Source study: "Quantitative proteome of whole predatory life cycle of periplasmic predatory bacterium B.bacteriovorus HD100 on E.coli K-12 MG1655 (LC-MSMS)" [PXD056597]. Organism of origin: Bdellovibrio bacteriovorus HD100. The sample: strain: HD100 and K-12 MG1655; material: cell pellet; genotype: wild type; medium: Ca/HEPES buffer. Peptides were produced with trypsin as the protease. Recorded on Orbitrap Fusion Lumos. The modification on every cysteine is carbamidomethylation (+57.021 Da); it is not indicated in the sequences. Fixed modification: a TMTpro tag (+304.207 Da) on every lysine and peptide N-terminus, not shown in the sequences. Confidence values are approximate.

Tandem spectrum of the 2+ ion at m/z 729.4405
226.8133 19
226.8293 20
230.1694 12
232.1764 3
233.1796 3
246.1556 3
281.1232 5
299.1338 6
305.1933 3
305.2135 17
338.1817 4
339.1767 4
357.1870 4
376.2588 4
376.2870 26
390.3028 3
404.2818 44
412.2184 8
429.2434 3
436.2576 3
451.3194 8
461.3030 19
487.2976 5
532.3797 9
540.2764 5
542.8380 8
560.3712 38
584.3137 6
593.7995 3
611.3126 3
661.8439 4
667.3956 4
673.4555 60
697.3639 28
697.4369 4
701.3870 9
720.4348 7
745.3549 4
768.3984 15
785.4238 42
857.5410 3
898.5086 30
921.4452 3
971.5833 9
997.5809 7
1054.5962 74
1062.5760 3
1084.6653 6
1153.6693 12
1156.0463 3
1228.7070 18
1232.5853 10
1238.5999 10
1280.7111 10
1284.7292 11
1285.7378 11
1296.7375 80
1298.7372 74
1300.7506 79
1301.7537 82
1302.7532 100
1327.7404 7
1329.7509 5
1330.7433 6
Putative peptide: VGVLPSNLQAR [0.99]
Modified residues: only the fixed ones
Chemical formula: C58[13C]7H113N17[15N]2O18
Error: -1.5 ppm
Explained intensity: 40%
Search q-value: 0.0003
Taxon: Bdellovibrio bacteriovorus
Observed mass: 1456.866 Da
Matched peaks: 246.1556 (y2), 487.2976 (y4), 785.4238 (y7), 898.5086 (y8), 997.5809 (y9), 1054.5962 (y10), 404.2818 (b1), 461.3030 (b2), 560.3712 (b3), 673.4555 (b4), 857.5410 (b6), 971.5833 (b7), 1084.6653 (b8), 357.1870 (y3-NH3), 584.3137 (y5-NH3), 768.3984 (y7-NH3), 376.2870 (a1), 532.3797 (a3), 720.4348 (prec-H2O 2+), 281.1232 (int. PSN-H2O), 299.1338 (int. PSN), 412.2184 (int. LPSN), 540.2764 (int. PSNLQ), 611.3126 (int. PSNLQA), 305.2135 (cleaved tag)